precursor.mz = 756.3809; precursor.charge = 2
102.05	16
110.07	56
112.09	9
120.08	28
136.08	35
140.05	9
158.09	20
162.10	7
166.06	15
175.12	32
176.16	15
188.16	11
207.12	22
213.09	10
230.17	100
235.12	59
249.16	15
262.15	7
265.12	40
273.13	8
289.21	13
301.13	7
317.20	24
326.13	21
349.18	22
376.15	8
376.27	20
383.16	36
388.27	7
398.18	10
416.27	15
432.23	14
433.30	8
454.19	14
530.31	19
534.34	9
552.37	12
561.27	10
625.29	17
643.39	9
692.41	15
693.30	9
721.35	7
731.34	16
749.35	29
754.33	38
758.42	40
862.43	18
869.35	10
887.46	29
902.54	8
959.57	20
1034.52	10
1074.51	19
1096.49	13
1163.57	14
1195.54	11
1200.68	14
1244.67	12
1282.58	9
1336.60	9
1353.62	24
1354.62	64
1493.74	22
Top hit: [TMT6plex]-SVNLDEFESSR (very high)
Mods: a TMT 6/10/11-plex tag on the N-terminus
Elemental formula: C61[13C]4H103N16[15N]O24
Theoretical neutral mass: 1510.7466 Da
Intensity explained: 40%
Cleavages seen: 10 of 10
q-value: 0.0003
Protein: MHD domain-containing protein (NEMVEDRAFT_v1g130881, A7ST88)
Species: Nematostella vectensis
Fragment assignments:
mz,ion
230.17,cleaved tag
758.42,b(5)
754.33,y(6)
175.12,y(1)
887.46,b(6)
120.08,immonium F
317.20,b(1)
349.18,y(3)
158.09,y(1)-NH3
530.31,b(3)
625.29,y(5)
102.05,immonium E
416.27,b(2)
1163.57,b(8)
289.21,a(1)
1096.49,y(9)
1195.54,y(10)
1034.52,b(7)
869.35,y(7)
643.39,b(4)
112.09,immonium R-NH3
262.15,y(2)
388.27,a(2)

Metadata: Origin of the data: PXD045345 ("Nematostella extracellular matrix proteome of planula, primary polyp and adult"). In terms of species, the sample is from Nematostella vectensis. Proteolytic enzyme: trypsin. Instrument used: Q Exactive.